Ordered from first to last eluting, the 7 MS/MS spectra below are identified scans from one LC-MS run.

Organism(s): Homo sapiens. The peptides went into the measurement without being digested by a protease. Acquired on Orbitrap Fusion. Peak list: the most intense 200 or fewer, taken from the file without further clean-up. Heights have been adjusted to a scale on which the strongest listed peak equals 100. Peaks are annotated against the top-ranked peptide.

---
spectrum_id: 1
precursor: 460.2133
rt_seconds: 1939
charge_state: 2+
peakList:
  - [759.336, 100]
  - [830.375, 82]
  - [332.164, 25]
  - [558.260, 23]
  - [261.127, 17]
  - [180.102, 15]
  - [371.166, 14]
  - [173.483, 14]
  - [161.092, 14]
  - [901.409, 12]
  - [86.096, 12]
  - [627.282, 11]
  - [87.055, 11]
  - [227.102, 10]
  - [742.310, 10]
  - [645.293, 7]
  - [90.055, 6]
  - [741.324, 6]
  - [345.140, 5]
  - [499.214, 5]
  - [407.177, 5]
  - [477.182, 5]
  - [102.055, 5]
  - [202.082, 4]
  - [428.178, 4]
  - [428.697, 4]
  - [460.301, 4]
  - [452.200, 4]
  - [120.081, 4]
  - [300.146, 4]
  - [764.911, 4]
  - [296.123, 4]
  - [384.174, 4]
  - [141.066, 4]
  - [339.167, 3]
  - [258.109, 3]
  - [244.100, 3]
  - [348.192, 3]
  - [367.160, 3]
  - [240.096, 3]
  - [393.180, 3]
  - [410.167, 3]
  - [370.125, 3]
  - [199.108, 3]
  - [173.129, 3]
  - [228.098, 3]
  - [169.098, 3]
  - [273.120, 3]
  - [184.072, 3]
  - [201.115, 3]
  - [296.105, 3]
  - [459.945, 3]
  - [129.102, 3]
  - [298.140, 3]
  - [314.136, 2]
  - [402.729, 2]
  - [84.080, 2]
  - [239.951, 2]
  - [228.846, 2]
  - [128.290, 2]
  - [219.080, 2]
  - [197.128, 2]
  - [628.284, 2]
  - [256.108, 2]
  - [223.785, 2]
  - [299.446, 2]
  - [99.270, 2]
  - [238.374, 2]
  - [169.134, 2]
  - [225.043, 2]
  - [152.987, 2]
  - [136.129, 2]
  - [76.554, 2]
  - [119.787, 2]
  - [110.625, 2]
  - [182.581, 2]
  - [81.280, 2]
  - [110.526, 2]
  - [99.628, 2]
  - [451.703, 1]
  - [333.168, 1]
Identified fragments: 90.055 (y(1)); 161.092 (y(2)); 261.127 (b(2)); 332.164 (b(3)); 558.260 (b(5)); 645.293 (b(6)); 759.336 (b(7)); 830.375 (b(8)); 258.109 (y(3)-NH3); 345.140 (y(4)-NH3); 197.128 (b(2)-CH4SO); 627.282 (b(6)-H2O); 741.324 (b(7)-H2O); 742.310 (b(7)-NH3); 451.703 (p-NH3^2); 169.098 (int AP); 184.072 (int SN-H2O); 199.108 (int PE-CO); 202.082 (int SN); 219.080 (int M(+15.99)A); 227.102 (int PE); 273.120 (int SNA); 296.123 (int PES-H2O); 298.140 (int APE); 314.136 (int PES); 428.178 (int PESN); 499.214 (int PESNA); 86.096 (imm(L/I)); 87.055 (imm(N)); 102.055 (imm(E)); 333.168 (b(3) M+1); 628.284 (b(6)-H2O M+1)
Proposed sequence: LM(+15.99)APESNAA
How sure: 0.99
Lower-ranked matches: none found
Intensity explained: 69%
Source protein: Probable E3 ubiquitin-protein ligase HECTD4 (HECTD4, Q9Y4D8)
Order not fixed by the main ion series: L1-M2, P4-E5

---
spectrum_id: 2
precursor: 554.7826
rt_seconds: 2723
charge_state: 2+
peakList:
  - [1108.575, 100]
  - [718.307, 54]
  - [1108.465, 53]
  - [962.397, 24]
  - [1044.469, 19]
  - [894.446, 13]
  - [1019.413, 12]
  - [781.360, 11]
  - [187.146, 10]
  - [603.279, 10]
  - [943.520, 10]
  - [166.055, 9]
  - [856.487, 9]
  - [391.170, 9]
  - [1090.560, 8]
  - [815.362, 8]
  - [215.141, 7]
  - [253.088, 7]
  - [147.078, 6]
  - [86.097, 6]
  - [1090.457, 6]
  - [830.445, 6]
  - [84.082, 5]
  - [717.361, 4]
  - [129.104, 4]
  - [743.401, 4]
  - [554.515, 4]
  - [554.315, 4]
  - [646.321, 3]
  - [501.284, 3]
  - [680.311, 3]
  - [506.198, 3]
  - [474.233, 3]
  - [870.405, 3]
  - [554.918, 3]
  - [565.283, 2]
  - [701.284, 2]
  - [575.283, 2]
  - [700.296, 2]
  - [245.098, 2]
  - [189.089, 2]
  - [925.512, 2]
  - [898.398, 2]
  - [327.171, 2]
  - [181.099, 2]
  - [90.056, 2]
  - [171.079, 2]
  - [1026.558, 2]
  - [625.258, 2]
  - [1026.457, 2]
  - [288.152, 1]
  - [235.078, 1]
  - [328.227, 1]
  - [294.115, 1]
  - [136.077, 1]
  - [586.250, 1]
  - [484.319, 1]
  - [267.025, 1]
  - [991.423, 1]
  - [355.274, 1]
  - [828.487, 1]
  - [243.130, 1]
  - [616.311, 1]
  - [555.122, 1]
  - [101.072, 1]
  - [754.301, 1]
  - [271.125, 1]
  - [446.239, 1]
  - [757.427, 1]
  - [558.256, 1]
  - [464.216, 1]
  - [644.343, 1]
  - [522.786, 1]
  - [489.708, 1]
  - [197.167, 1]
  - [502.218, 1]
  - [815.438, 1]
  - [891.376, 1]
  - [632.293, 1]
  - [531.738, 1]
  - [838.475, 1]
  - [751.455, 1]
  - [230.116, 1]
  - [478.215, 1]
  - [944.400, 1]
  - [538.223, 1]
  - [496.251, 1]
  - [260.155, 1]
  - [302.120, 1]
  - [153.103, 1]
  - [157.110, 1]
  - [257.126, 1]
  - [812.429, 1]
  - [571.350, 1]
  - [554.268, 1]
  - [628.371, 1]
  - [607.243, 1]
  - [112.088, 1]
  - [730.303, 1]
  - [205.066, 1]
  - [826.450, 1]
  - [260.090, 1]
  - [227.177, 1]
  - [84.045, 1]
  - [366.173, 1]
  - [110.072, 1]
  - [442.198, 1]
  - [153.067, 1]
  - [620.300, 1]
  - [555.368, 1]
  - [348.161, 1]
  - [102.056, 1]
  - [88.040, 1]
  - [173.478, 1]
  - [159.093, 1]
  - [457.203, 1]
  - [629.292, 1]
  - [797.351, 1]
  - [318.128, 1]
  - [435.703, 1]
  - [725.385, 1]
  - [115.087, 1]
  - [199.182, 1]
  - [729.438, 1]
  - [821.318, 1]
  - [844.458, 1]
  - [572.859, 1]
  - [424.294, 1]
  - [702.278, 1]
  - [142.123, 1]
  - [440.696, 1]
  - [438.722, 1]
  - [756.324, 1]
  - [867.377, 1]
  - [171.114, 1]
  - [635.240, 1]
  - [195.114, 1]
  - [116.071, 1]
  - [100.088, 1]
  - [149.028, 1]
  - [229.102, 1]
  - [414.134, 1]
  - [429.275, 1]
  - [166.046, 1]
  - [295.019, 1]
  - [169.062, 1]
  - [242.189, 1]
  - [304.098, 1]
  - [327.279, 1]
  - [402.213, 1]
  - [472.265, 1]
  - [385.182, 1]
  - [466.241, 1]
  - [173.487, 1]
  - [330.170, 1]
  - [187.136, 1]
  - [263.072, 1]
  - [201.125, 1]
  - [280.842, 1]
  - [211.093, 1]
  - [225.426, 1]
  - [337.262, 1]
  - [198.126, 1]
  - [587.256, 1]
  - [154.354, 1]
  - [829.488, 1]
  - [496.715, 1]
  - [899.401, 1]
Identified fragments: 166.055 (y(1)); 253.088 (y(2)); 366.173 (y(3)); 538.223 (y(5)); 625.258 (y(6)); 754.301 (y(7)); 242.189 (b(2)); 355.274 (b(3)); 484.319 (b(4)); 571.350 (b(5)); 628.371 (b(6)); 743.401 (b(7)); 856.487 (b(8)); 943.520 (b(9)); 472.265 (b(9)^2); 189.089 (y(2)-CH4SO); 235.078 (y(2)-H2O); 348.161 (y(3)-H2O); 607.243 (y(6)-H2O); 337.262 (b(3)-H2O); 725.385 (b(7)-H2O); 838.475 (b(8)-H2O); 925.512 (b(9)-H2O); 327.279 (a(3)); 828.487 (a(8)); 522.786 (p-CH4SO^2); 1108.575 (p); 84.045 (imm(E-H2O)); 84.082 (imm(K-NH3)); 86.097 (imm(L/I)); 88.040 (imm(D)); 102.056 (imm(E)); 829.488 (a(8) M+1)
Proposed sequence: KLLESGDLSM(+15.99)
How sure: 0.90
Lower-ranked matches: none found
Intensity explained: 31%
Source protein: AP-3 complex subunit delta-1 (AP3D1, O14617)
Order not fixed by the main ion series: K1-L2
Further peaks fit a co-eluting peptide: RMWEDPM(+15.99)GA, 2+, precursor 554.73. Ions: 90.056 (y(1)); 147.078 (y(2)); 288.152 (b(2)); 294.115 (y(3)); 391.170 (y(4)); 474.233 (b(3)); 506.198 (y(5)); 603.279 (b(4)); 635.240 (y(6)); 718.307 (b(5)); 815.362 (b(6)); 821.318 (y(7)); 962.397 (b(7)); 1019.413 (b(8))

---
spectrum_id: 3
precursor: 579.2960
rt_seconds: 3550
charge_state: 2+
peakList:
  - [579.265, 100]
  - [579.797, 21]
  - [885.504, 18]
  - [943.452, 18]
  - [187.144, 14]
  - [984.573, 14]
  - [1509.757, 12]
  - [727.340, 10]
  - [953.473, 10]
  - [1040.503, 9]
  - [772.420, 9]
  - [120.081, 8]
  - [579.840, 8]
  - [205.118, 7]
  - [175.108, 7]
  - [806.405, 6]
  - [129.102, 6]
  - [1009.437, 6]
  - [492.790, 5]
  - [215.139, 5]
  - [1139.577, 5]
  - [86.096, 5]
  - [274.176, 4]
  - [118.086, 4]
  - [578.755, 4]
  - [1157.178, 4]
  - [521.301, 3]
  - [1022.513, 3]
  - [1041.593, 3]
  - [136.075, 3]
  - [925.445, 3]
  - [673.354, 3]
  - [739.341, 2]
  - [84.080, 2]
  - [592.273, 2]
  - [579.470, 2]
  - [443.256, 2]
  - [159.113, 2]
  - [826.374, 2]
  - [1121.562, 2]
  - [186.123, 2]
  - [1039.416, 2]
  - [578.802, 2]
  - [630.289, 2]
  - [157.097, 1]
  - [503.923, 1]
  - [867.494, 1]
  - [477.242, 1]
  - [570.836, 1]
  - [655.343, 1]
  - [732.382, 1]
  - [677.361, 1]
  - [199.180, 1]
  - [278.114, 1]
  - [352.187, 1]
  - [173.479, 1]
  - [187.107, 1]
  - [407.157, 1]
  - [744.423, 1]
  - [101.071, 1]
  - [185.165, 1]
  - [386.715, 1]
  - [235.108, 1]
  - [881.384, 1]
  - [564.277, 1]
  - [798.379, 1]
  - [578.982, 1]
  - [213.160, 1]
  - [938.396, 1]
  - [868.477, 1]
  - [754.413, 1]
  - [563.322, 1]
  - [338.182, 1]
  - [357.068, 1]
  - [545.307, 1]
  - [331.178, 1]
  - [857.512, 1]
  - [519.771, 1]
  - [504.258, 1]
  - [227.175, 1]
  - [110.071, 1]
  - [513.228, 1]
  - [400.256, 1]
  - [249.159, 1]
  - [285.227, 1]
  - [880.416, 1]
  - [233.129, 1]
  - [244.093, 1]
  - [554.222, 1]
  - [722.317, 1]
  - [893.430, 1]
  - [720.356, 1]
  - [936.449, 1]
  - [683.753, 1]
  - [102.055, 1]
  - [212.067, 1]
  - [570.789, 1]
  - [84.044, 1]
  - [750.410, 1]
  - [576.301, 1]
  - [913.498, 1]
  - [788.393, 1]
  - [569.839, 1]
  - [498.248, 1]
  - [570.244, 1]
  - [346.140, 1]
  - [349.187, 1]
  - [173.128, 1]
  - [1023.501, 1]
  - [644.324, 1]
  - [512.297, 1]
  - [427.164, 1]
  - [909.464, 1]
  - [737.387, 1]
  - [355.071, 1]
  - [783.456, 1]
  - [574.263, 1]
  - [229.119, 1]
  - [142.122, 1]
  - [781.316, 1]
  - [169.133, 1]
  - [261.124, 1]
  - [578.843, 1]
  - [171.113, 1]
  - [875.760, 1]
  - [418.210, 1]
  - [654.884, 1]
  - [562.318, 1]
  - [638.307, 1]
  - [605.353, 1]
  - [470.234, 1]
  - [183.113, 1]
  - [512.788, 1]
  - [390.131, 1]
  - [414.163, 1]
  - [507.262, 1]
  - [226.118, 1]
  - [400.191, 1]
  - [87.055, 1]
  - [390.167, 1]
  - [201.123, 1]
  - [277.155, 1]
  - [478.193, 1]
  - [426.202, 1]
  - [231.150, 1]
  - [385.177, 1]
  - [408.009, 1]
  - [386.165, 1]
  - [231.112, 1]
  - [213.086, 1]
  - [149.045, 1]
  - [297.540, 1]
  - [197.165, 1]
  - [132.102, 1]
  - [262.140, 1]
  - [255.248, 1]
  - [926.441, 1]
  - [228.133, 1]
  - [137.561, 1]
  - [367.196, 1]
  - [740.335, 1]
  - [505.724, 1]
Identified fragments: 118.086 (y(1)); 205.118 (y(2)); 352.187 (y(3)); 943.452 (y(8)); 215.139 (b(2)); 400.256 (b(4)); 563.322 (b(5)); 677.361 (b(6)); 806.405 (b(7)); 953.473 (b(8)); 477.242 (b(8)^2); 1040.503 (b(9)); 187.107 (y(2)-H2O); 925.445 (y(8)-H2O); 519.771 (y(9)-H2O^2); 545.307 (b(5)-H2O); 788.393 (b(7)-H2O); 936.449 (b(8)-NH3); 187.144 (a(2)); 349.187 (int GKY); 407.157 (int YNE); 478.193 (int NEFS); 554.222 (int YNEF); 84.044 (imm(E-H2O)); 84.080 (imm(K-NH3)); 86.096 (imm(L/I)); 87.055 (imm(N)); 102.055 (imm(E)); 120.081 (imm(F)); 136.075 (imm(Y)); 926.441 (y(8)-H2O M+1)
Proposed sequence: TLGKYNEFSV
How sure: 0.99
Lower-ranked matches: none found
Intensity explained: 25%
Source protein: HEAT repeat-containing protein 1 (HEATR1, Q9H583)
Order not fixed by the main ion series: T1-L2, G3-K4

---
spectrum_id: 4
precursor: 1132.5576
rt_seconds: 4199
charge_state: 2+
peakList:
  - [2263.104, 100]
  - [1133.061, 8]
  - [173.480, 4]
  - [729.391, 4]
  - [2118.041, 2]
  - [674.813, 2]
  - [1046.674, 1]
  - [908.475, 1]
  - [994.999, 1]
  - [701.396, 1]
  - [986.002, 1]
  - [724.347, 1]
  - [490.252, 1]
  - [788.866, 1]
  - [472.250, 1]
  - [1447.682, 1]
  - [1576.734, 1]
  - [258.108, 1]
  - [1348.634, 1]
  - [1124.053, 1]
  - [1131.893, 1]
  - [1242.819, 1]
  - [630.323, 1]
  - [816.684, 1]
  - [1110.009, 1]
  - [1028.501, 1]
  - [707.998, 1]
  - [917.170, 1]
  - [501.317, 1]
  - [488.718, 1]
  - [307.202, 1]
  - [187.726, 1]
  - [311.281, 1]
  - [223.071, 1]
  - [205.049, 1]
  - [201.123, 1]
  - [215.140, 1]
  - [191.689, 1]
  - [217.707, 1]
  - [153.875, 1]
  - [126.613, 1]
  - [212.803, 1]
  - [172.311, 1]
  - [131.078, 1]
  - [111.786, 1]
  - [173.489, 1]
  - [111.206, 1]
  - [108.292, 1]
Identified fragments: 490.252 (y(4)); 472.250 (b(4)); 630.323 (b(6)); 729.391 (b(7)); 674.813 (b(13)^2); 1447.682 (b(14)); 724.347 (b(14)^2); 1576.734 (b(15)); 788.866 (b(15)^2); 994.999 (b(19)^2); 2118.041 (b(20)); 258.108 (y(2)-H2O); 1028.501 (b(10)-CH4SO); 986.002 (b(19)-H2O^2); 701.396 (a(7)); 1124.053 (p-NH3^2)
Proposed sequence: RISDSAVTM(+15.99)DGQAVEVVTLEQ
How sure: 0.90
Lower-ranked matches: none found
Intensity explained: 14%
Source protein: Nuclear respiratory factor 1 (NRF1, Q16656)
Order not fixed by the main ion series: R1-D4, S5-A6, T8-A13, T18-L19

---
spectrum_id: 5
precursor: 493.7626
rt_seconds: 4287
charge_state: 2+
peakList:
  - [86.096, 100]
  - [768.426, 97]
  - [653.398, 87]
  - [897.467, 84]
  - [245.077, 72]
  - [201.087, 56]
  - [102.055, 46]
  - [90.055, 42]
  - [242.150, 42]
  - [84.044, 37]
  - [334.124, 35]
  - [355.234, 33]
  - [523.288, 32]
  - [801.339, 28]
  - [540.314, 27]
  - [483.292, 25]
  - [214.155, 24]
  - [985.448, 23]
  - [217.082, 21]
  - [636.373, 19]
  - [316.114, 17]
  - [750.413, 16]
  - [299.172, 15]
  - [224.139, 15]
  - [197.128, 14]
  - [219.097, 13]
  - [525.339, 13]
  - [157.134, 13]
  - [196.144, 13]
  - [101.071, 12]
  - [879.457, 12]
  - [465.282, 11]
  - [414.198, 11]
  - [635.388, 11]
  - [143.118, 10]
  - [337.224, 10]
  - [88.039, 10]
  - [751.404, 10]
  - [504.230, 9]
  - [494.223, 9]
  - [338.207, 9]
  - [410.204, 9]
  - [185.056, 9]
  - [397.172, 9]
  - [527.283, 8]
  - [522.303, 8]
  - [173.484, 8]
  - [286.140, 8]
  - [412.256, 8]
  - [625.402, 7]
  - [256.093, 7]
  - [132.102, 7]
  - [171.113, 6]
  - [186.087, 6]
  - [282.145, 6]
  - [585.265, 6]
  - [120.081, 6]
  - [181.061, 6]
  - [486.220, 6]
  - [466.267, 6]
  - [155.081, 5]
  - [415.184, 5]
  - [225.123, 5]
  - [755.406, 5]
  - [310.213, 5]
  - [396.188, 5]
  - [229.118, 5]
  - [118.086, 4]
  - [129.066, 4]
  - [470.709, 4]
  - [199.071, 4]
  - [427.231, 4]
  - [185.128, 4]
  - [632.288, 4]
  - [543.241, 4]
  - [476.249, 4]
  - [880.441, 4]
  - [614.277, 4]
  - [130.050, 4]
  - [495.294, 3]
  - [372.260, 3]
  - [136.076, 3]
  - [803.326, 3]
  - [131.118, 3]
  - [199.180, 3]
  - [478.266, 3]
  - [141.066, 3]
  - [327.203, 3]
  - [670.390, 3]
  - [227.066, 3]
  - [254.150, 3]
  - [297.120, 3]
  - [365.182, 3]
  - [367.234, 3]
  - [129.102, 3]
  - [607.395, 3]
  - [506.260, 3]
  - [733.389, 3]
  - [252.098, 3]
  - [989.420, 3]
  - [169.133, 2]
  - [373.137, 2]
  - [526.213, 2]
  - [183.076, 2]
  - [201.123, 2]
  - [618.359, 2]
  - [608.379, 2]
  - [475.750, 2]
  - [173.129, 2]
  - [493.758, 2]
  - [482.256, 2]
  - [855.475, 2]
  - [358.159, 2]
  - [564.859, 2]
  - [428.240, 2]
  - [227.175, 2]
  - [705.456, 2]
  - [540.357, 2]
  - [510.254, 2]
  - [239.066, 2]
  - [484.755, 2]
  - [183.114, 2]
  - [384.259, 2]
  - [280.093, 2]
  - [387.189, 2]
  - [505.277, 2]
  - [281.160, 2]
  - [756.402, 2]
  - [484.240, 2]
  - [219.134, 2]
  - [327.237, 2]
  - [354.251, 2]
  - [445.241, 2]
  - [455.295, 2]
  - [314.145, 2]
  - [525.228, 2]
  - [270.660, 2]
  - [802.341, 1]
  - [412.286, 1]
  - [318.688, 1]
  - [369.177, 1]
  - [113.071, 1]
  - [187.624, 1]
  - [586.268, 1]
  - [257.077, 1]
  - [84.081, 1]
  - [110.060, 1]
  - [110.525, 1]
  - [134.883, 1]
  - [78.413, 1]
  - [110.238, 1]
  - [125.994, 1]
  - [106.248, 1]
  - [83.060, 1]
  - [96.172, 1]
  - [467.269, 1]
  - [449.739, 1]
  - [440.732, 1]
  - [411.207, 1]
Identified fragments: 90.055 (y(1)); 219.097 (y(2)); 334.124 (y(3)); 504.230 (y(5)); 632.288 (y(6)); 242.150 (b(2)); 355.234 (b(3)); 483.292 (b(4)); 540.314 (b(5)); 653.398 (b(6)); 768.426 (b(7)); 897.467 (b(8)); 201.087 (y(2)-H2O); 316.114 (y(3)-H2O); 486.220 (y(5)-H2O); 614.277 (y(6)-H2O); 224.139 (b(2)-H2O); 225.123 (b(2)-NH3); 337.224 (b(3)-H2O); 338.207 (b(3)-NH3); 465.282 (b(4)-H2O); 466.267 (b(4)-NH3); 522.303 (b(5)-H2O); 523.288 (b(5)-NH3); 635.388 (b(6)-H2O); 636.373 (b(6)-NH3); 750.413 (b(7)-H2O); 751.404 (b(7)-NH3); 879.457 (b(8)-H2O); 880.441 (b(8)-NH3); 101.071 (a(1)); 214.155 (a(2)); 327.237 (a(3)); 455.295 (a(4)); 625.402 (a(6)); 484.755 (p-H2O^2); 493.758 (p^2); 143.118 (int GL-CO); 171.113 (int GL); 186.087 (int QG); 199.180 (int LL-CO); 201.123 (int LD-CO); 217.082 (int DE-CO); 227.066 (int DE-H2O); 227.175 (int LL); 229.118 (int LD); 245.077 (int DE); 286.140 (int GLD); 299.172 (int LQG); 358.159 (int LDE); 412.256 (int LLQG); 414.198 (int QGLD); 415.184 (int GLDE); 84.044 (imm(E-H2O)); 86.096 (imm(L/I)); 88.039 (imm(D)); 102.055 (imm(E)); 467.269 (b(4)-NH3 M+1)
Proposed sequence: QLLQGLDEA
How sure: 0.99
Lower-ranked matches: none found
Intensity explained: 75%
Source protein: Centromere protein F (CENPF, P49454)
Order not fixed by the main ion series: Q1-L2

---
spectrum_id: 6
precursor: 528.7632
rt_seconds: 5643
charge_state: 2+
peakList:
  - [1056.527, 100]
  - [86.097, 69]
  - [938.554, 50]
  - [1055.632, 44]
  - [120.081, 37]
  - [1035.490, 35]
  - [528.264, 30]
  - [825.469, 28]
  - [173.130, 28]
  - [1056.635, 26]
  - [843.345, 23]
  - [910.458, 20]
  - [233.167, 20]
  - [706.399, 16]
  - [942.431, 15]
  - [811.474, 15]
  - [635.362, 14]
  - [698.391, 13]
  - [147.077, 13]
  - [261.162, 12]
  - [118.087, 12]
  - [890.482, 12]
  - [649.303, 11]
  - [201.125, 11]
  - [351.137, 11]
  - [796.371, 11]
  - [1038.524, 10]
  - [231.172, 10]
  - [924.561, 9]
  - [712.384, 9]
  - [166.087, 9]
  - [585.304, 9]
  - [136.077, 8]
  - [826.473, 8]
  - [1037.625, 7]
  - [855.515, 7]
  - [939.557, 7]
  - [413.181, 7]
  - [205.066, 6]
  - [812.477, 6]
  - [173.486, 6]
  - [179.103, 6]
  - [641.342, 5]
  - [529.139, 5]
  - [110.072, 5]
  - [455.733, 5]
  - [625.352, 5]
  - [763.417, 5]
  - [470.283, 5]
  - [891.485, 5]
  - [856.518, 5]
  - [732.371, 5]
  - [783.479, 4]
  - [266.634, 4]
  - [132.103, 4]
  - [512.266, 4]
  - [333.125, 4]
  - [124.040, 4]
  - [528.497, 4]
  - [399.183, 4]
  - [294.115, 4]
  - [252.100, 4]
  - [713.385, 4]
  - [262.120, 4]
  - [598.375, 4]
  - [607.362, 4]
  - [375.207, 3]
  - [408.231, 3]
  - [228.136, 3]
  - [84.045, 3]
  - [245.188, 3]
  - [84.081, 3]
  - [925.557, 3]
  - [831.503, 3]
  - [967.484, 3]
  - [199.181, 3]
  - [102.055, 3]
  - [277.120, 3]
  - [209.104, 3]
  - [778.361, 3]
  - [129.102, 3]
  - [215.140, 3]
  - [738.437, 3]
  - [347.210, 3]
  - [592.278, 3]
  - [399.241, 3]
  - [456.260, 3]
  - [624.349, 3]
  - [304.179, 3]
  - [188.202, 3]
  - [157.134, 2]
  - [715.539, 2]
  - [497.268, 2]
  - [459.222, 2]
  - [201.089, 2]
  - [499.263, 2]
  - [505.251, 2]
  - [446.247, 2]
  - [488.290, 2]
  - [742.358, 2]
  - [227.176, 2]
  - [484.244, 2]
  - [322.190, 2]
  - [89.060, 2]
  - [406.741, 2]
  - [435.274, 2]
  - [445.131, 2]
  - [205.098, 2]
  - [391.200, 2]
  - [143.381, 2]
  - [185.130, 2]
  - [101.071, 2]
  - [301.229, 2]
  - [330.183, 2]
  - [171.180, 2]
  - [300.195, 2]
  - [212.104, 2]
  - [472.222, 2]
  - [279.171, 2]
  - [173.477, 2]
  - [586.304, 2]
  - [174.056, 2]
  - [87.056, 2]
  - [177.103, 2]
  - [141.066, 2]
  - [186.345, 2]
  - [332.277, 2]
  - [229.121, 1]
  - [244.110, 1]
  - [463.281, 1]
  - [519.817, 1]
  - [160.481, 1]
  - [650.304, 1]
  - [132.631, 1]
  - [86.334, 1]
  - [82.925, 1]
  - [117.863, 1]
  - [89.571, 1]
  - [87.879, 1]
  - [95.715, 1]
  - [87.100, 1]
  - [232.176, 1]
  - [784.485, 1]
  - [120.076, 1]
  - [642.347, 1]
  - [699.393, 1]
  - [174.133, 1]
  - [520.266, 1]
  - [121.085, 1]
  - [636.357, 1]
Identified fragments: 147.077 (y(2)); 294.115 (y(3)); 351.137 (y(4)); 592.278 (y(7)); 649.303 (y(8)); 796.371 (y(9)); 261.162 (b(2)); 408.231 (b(3)); 635.362 (b(6)); 706.399 (b(7)); 763.417 (b(8)); 910.458 (b(9)); 967.484 (b(10)); 333.125 (y(4)-H2O); 585.304 (y(8)-CH4SO); 732.371 (y(9)-CH4SO); 233.167 (a(2)); 607.362 (a(6)); 1056.527 (p); 228.136 (int GGL); 262.120 (int FGG); 375.207 (int LFGG); 86.097 (imm(L/I)); 120.081 (imm(F)); 87.100 (imm(L/I) M+1); 121.085 (imm(F) M+1); 586.304 (y(8)-CH4SO M+1); 650.304 (y(8) M+1)
Proposed sequence: FLFGGLAGM(+15.99)GA
How sure: 0.99
Lower-ranked matches: none found
Intensity explained: 36%
Source protein: Mitochondrial 2-oxoglutarate/malate carrier protein (SLC25A11, Q02978)
Order not fixed by the main ion series: F1-L2, G5-L6

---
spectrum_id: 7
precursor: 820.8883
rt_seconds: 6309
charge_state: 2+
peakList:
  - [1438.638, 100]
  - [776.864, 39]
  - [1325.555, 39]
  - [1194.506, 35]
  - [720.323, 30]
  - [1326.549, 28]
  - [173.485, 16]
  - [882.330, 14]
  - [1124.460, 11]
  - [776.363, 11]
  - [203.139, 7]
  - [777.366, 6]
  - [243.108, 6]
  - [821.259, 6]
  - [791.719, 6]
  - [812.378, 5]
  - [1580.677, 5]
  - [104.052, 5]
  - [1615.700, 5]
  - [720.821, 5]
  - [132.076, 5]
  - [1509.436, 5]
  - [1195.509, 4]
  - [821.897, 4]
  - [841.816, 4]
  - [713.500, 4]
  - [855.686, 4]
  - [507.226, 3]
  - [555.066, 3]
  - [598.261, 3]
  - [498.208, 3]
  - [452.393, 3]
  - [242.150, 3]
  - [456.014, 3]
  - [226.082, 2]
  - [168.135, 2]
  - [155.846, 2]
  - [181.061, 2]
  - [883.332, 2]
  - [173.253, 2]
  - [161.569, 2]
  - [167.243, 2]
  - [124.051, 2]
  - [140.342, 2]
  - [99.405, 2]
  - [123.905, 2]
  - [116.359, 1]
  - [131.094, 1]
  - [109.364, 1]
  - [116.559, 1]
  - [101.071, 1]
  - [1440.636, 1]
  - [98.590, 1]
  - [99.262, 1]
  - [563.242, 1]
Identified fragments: 203.139 (y(2)); 243.108 (b(2)); 882.330 (b(7)); 1194.506 (b(10)); 1325.555 (b(11)); 1438.638 (b(12)); 226.082 (b(2)-NH3); 812.378 (p-NH3^2); 242.150 (int LQ); 101.071 (imm(Q)); 104.052 (imm(M)); 883.332 (b(7) M+1); 1195.509 (b(10) M+1); 1326.549 (b(11) M+1)
Proposed sequence: NQFDTEM(+15.99)LQAMILA
How sure: 0.90
Lower-ranked matches: none found
Intensity explained: 54%
Order not fixed by the main ion series: N1-Q2, F3-M7, L8-A10, L13-A14